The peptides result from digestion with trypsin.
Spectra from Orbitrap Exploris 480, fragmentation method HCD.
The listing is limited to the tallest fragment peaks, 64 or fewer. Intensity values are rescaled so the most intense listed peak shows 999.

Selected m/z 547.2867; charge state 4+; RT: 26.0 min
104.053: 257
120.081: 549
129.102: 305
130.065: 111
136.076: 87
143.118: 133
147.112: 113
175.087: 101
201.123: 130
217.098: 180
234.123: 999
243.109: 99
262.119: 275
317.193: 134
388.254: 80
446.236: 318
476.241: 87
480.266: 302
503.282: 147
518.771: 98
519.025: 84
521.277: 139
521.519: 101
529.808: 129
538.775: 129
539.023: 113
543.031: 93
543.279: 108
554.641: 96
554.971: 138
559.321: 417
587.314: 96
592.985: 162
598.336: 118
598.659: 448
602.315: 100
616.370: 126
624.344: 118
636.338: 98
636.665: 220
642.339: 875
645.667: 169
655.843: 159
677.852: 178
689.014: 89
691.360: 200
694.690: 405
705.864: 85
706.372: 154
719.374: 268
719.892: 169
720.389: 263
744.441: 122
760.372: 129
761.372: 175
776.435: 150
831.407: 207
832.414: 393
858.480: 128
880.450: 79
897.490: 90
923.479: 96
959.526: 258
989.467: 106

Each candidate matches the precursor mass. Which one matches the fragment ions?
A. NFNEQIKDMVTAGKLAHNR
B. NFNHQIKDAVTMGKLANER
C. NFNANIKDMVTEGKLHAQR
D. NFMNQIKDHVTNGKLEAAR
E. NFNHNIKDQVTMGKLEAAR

Candidate D: NFMNQIKDHVTNGKLEAAR.

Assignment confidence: 99%
Peak annotations:
- y3+, 317.19
- y4+, 446.24
- y5+, 559.32
- y7+, 744.44
- y8+, 858.48
- y9+, 959.53
- y9++, 480.27
- y10++, 529.81
- y11++, 598.34
- y12++, 655.84
- y13++, 719.89
- y14++, 776.44
- y16++, 897.49
- y16+++, 598.66
- y17+++, 642.34
- y18+++, 691.36
- y18++++, 518.77
- b2+, 262.12
- b14+++, 543.28
- a2+, 234.12
- prec-NH3++++, 543.03
- internal VT, 201.12
- internal NQ, 243.11
- immonium M, 104.05
- immonium F, 120.08
- y18++++ M+1, 519.03
- y13++ M+1, 720.39